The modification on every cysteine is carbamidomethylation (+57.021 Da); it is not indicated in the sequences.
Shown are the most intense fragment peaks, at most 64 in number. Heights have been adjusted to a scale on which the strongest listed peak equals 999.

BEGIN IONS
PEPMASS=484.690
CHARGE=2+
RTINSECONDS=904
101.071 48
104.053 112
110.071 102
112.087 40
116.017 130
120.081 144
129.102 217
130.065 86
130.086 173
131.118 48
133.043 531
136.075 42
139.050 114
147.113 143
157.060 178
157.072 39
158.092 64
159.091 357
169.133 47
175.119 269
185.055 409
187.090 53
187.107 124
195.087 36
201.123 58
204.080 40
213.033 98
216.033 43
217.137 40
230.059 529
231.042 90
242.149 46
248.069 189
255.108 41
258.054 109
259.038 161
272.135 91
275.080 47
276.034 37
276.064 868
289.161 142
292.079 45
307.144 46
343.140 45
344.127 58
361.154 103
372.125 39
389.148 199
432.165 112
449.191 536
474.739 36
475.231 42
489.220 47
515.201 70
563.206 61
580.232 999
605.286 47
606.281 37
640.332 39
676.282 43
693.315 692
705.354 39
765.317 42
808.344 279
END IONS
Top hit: CDIMCNR (prob. 0.99)
Elemental formula: C35H61N13O13S3 | Bond coverage: 6 of 6 | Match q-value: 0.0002 | Species: Salmo salar | Neutral mass: 967.365 Da | Residues whose order the peaks leave open: none
Matched peaks:
* 104.053 = imm. M
* 112.087 = imm. R-NH3
* 133.043 = a1
* 158.092 = y1-NH3
* 175.119 = y1
* 248.069 = a2
* 258.054 = b2-H2O
* 272.135 = y2-NH3
* 275.080 = int(CN)
* 276.064 = b2
* 289.161 = y2
* 292.079 = int(MC)
* 361.154 = a3
* 389.148 = b3
* 432.165 = y3-NH3
* 449.191 = y3
* 563.206 = y4-NH3
* 580.232 = y4
* 693.315 = y5
* 808.344 = y6

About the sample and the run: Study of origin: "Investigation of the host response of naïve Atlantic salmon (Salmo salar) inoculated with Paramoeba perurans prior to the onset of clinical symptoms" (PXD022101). In terms of species, the sample is from Salmo salar. Sample conditions: material: blood serum. The digest was prepared with trypsin. Which instrument and fragmentation? Q Exactive and HCD.